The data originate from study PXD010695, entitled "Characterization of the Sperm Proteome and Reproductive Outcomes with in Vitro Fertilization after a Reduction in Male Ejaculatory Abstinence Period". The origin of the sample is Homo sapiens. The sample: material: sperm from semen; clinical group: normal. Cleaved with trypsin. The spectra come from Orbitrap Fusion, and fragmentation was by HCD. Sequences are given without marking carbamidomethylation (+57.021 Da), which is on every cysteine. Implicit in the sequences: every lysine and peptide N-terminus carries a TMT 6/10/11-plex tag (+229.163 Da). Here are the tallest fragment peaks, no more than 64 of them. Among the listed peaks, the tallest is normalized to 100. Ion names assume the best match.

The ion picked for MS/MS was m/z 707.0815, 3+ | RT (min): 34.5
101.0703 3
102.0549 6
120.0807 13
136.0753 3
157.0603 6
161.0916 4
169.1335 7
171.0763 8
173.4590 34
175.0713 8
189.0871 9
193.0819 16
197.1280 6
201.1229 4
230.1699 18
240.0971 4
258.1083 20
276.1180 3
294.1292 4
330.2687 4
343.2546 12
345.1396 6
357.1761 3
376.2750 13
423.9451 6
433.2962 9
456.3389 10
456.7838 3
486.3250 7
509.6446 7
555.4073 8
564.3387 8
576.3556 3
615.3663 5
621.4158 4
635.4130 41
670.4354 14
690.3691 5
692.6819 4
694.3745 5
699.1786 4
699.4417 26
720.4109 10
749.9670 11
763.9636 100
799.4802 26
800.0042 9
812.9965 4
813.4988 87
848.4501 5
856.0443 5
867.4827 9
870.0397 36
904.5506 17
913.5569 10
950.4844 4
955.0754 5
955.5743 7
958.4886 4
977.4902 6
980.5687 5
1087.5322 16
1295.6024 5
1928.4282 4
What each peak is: 193.0819 -> y2 +SS, 294.1292 -> y3 +T, 343.2546 -> b1 +I, 456.3389 -> b2 +I, 555.4073 -> b3 +V, 670.4354 -> b4 +D, 799.4802 -> b5 +E, 635.4130 -> b7 2+ +LK, 699.4417 -> b8 2+ +Q, 763.9636 -> b9 2+ +E, 813.4988 -> b10 2+ +V, 870.0397 -> b11 2+ +I, 913.5569 -> b12 2+ +S, 175.0713 -> y2-H2O, 276.1180 -> y3-H2O, 904.5506 -> b12-H2O 2+, 955.0754 -> b13-H2O 2+, 955.5743 -> b13-NH3 2+, 161.0916 -> internal-ST-CO, 171.0763 -> internal-ST-H2O, 189.0871 -> internal-ST, 201.1229 -> internal-IS, 240.0971 -> internal-QE-H2O, 258.1083 -> internal-QE, 357.1761 -> internal-QEV, 486.3250 -> internal-KQ, 615.3663 -> internal-KQE, 101.0703 -> imm. Q, 102.0549 -> imm. E, 230.1699 -> whole tag
Proposed sequence: IIVDELKQEVISTSS
Certainty: confident
Alternatives: none in contention
Calculated mass: 2118.2189 Da
Intensity explained: 68%
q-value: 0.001
Protein: Small ribosomal subunit protein RACK1 (RACK1, P63244)
Position in protein: 265-279
Organism: Homo sapiens
Measured neutral mass: 2118.223 Da
Termini: one end was not made by the enzyme